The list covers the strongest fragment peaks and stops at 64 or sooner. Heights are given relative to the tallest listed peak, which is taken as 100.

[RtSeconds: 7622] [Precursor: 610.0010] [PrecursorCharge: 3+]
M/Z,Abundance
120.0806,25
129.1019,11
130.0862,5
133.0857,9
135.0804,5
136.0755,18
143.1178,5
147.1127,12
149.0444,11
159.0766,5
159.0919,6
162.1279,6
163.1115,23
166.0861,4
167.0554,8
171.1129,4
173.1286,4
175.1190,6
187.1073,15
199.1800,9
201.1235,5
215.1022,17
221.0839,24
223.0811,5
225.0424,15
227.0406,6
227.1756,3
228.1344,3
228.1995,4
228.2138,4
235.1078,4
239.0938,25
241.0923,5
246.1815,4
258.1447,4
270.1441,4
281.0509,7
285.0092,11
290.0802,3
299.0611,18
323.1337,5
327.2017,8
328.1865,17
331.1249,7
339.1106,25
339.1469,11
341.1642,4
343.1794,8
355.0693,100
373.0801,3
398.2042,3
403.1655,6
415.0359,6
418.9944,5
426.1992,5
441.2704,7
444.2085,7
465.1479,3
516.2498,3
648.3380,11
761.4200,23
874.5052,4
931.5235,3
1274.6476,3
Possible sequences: {"DVLILGGGDGGILC(+57.02)EIVK": 0.99}
PTMs: carbamidomethylation on C14 | Matched intensity: 21% | Bond coverage: 10 of 17 | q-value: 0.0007 | Protein match: Spermine synthase (SMS, P52788) | Residues: 193-210 | Residues whose order the peaks leave open: D1-V2, G6-G10, C14-I16
Labelled peaks:
129.1019  y1-H2O
130.0862  y1-NH3
147.1127  y1
187.1073  a2
215.1022  b2
246.1815  y2
328.1865  b3
441.2704  b4
648.3380  y5
761.4200  y6
874.5052  y7
931.5235  y8
1274.6476  y13

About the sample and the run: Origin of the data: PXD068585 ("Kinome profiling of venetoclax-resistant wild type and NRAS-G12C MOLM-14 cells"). The sample analysed here came from Homo sapiens. Recorded for this sample: strain: MOLM-14; material: cells; genotype: NRAS G12C; extract: multiplexed kinase inhibitor bead enrichment. Digest: trypsin. These are HCD spectra acquired on Q Exactive HF.